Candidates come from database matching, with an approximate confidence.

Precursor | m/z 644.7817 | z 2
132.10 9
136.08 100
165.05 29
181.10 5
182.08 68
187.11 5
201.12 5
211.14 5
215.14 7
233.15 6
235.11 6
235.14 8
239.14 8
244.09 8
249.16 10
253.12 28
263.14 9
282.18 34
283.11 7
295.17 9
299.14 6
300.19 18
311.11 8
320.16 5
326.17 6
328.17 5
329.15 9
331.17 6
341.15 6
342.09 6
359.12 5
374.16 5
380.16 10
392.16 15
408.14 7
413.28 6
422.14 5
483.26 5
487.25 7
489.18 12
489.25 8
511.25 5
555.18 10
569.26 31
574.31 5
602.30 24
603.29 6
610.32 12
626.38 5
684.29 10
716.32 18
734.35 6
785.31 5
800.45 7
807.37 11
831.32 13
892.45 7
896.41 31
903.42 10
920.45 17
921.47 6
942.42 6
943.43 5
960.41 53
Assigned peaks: 182.08: y1+, 329.15: y2+, 392.16: b3+, 602.30: b5+, 960.41: b8+, 181.10: b2-CH4SO+, 328.17: b3-CH4SO+, 374.16: b3-H2O+, 896.41: b8-CH4SO+, 574.31: a5+, 326.17: int PID, 359.12: int DQD, 569.26: int PIDQD, 716.32: int PIDQDF, 136.08: immonium Y
Peptide call: M(ox)PFPIDQDFY
Estimated confidence: 90%
Molecular formula: C61H81N11O18S
Calculated mass: 1287.5482 Da
Cleavages seen: 4 of 9
From protein: N-sulphoglucosamine sulphohydrolase (SGSH, P51688)
Protein positions: 394-403
Taxon: Homo sapiens
Stretches of unproven order: M1-F3, P4-I5, D6-D8

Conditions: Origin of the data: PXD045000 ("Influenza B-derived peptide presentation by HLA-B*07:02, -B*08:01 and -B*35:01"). Organism: Homo sapiens. The sample: strain: C1R.B*35:01; material: B-lymphoblastoid cells; genotype: transfected with HLA-B*35:01; treatment: uninfected; extract: HLA class I peptides immunopurified with W6/32 antibody; fraction: pool 7. The workflow contained no protease digestion step. Instrument of acquisition: Q Exactive.